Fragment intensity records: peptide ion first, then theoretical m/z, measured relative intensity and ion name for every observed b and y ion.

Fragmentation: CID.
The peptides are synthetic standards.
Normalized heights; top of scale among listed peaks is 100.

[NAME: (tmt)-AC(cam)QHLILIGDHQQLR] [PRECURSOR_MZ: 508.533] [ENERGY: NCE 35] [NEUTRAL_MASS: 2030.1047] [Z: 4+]
MZ	Intensity	label
175.119	4	y1
227.798	1	y5(3+)
288.203	2	y2
301.207	2	b1
341.193	45	y5(2+)
360.537	1	y9(3+)
363.681	100	b4(2+)
398.707	3	y6(2+)
416.262	21	y3
420.223	66	b5(2+)
427.217	10	y7(2+)
461.238	7	b2
476.765	33	b6(2+)
481.612	21	y12(3+)
483.759	21	y8(2+)
496.605	18	b11(3+)
524.299	1	y13(3+)
533.307	18	b7(2+)
539.291	13	b12(3+)
540.301	35	y9(2+)
544.320	35	y4
577.642	3	y14(3+)
581.977	7	b13(3+)
589.297	35	b3
589.849	17	b8(2+)
596.844	91	y10(2+)
618.360	4	b9(2+)
619.672	4	b14(3+)
653.385	46	y11(2+)
675.874	38	b10(2+)
681.379	6	y5
721.915	6	y12(2+)
726.355	13	b4
744.403	7	b11(2+)
796.406	2	y6
839.440	3	b5
853.427	15	y7
872.462	1	b13(2+)
952.524	2	b6
966.512	7	y8
1079.596	2	y9

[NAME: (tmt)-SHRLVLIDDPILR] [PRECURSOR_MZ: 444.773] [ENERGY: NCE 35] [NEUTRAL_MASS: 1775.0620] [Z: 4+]
MZ	Intensity	label
175.119	2	y1
249.674	49	y4(2+)
288.203	23	y2
307.187	14	y5(2+)
312.538	1	b6(3+)
350.232	4	b7(3+)
364.701	4	y6(2+)
388.575	27	b8(3+)
401.287	15	y3
411.761	3	b5(2+)
421.243	10	y7(2+)
426.917	100	b9(3+)
454.261	3	b2
459.268	15	b10(3+)
468.303	9	b6(2+)
487.296	5	y12(3+)
496.963	4	b11(3+)
498.340	28	y4
524.845	16	b7(2+)
534.657	2	b12(3+)
582.359	23	b8(2+)
583.861	3	y10(2+)
613.367	6	y5
639.872	77	b9(2+)
688.398	16	b10(2+)
728.394	4	y6

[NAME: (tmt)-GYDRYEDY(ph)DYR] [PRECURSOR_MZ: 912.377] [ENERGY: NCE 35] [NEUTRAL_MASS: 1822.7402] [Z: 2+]
MZ	Intensity	label
287.192	1	b1
338.182	95	y2
450.255	3	b2
564.762	8	b7(2+)
565.282	37	b3
696.239	74	y4
721.383	5	b4
743.790	7	b9(2+)
811.266	13	y5
825.322	5	b10(2+)
884.446	4	b5
1013.489	17	b6
1103.372	7	y7
1128.516	97	b7
1259.473	32	y8
1371.546	3	b8
1486.573	100	b9
1649.636	3	b10

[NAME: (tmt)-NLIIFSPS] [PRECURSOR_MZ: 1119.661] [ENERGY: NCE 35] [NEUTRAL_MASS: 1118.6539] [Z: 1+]
MZ	Intensity	label
344.213	4	b1
457.297	12	b2
570.381	32	b3
683.465	40	b4
830.534	55	b5
917.566	100	b6
1014.619	1	b7

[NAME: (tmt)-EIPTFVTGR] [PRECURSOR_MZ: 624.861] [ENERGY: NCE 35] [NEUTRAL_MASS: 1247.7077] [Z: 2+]
MZ	Intensity	label
232.140	2	y2
333.188	3	y3
359.213	51	b1
432.257	3	y4
472.297	43	b2
569.350	1	b3
579.325	3	y5
670.397	10	b4
680.373	3	y6
777.425	100	y7
817.466	26	b5
890.509	36	y8
916.534	24	b6
1017.582	8	b7
1074.603	7	b8

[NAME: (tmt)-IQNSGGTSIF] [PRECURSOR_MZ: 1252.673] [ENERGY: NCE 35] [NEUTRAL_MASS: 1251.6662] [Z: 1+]
MZ	Intensity	label
471.313	10	b2
585.356	12	b3
672.388	14	b4
729.409	14	b5
786.431	16	b6
887.478	31	b7
910.427	5	y9
974.510	69	b8
1087.594	100	b9

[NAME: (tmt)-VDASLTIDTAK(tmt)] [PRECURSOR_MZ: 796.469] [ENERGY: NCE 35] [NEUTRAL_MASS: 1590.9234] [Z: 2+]
MZ	Intensity	label
329.239	15	b1
376.276	29	y1
439.263	2	y6(2+)
444.266	99	b2
447.313	14	y2
495.805	7	y7(2+)
515.303	18	b3
548.361	100	y3
574.840	6	y9(2+)
602.335	24	b4
632.353	1	y10(2+)
663.387	36	y4
715.419	29	b5
776.472	52	y5
816.466	15	b6
877.519	38	y6
929.551	17	b7
990.603	22	y7
1044.578	84	b8
1077.635	20	y8
1145.625	4	b9
1148.672	75	y9
1216.662	5	b10
1263.699	28	y10

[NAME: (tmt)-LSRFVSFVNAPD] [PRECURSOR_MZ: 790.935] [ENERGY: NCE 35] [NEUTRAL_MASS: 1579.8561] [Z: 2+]
MZ	Intensity	label
231.098	5	y2
302.135	2	y3
343.254	1	b1
416.178	1	y4
460.282	1	b6(2+)
533.816	7	b7(2+)
583.350	15	b8(2+)
586.387	2	b3
640.372	68	b9(2+)
662.314	9	y6
675.890	100	b10(2+)
724.417	9	b11(2+)
733.456	8	b4
749.346	1	y7
832.524	6	b5
919.556	3	b6
1066.625	6	b7
1165.693	11	b8
1238.616	3	y11
1279.736	8	b9
1350.773	21	b10

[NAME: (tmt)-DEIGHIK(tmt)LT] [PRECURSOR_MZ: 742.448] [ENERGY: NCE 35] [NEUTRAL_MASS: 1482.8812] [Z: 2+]
MZ	Intensity	label
345.197	18	b1
391.206	1	b5(2+)
447.748	2	b6(2+)
474.240	28	b2
570.353	1	y8(2+)
587.324	19	b3
590.407	27	y3
626.377	74	b7(2+)
644.345	14	b4
682.919	100	b8(2+)
703.492	20	y4
781.404	24	b5
840.550	10	y5
894.488	18	b6
897.572	29	y6
1010.656	15	y7
1139.699	12	y8

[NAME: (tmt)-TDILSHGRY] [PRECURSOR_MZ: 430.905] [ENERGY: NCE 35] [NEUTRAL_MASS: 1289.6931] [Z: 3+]
MZ	Intensity	label
310.151	55	y5(2+)
331.218	1	b1
338.182	2	y2
366.693	20	y6(2+)
395.204	56	y3
446.245	98	b2
448.756	10	b6(2+)
477.266	1	b7(2+)
532.263	49	y4
555.317	2	b8(2+)
559.329	100	b3
619.295	91	y5
672.413	34	b4
732.379	6	y6
759.445	18	b5

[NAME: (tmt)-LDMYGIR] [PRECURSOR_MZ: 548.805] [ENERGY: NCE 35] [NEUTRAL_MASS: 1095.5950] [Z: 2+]
MZ	Intensity	label
175.119	10	y1
288.203	1	y2
343.254	9	b1
345.224	3	y3
458.281	100	b2
508.288	5	y4
589.322	16	b3
639.328	99	y5
752.385	15	b4
754.355	19	y6
809.406	47	b5
922.491	30	b6

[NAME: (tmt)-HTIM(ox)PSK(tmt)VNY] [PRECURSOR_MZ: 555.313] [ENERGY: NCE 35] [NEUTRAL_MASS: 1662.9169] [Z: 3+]
MZ	Intensity	label
291.184	11	b3(2+)
296.124	6	y2
364.702	100	b4(2+)
367.229	5	b1
395.193	6	y3
420.245	1	y5(2+)
456.744	44	b6(2+)
468.277	9	b2
468.771	64	y6(2+)
542.289	61	y7(2+)
581.361	52	b3
635.373	17	b7(2+)
684.907	22	b8(2+)
728.396	30	b4
741.929	2	b9(2+)
752.450	6	y4
839.482	2	y5
936.535	38	y6
1083.571	2	y7